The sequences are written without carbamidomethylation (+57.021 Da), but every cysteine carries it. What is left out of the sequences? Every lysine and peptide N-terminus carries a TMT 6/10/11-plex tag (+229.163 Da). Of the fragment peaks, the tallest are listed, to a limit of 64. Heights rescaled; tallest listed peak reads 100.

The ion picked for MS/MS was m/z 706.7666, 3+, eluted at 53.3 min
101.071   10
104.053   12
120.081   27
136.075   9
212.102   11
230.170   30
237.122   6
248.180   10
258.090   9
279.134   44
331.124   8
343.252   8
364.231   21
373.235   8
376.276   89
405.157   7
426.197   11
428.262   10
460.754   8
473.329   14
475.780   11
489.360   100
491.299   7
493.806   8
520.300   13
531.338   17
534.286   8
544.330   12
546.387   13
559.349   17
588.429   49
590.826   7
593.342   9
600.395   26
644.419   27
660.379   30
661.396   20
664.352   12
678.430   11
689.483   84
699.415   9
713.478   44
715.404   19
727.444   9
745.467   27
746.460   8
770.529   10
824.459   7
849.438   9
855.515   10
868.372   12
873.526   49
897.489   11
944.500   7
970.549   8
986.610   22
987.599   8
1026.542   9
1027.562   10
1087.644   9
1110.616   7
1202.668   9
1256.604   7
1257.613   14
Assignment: ITSLTQLTDNLTVLK (0.99)
Elemental formula: C89[13C]8H170N20[15N]2O29; Error: +3.1 ppm; Intensity explained: 45%; Backbone bonds with an ion: 10 of 14; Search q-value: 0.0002; Organism: Rattus norvegicus
Peak annotations: Q immonium (101.071), cleaved tag (230.170), internal TDN (331.124), b(1) (343.252), y(1) (376.276), y(2) (489.360), b(3) (531.338), y(3) (588.429), b(4) (644.419), y(4) (689.483), b(5) (745.467), b(6)-H2O (855.515), b(6) (873.526), b(7) (986.610)

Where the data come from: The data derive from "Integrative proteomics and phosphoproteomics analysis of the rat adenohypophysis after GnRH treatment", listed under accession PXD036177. The analysed material came from Rattus norvegicus. The proteins underwent trypsin digestion. Which instrument and fragmentation? Q Exactive HF and HCD.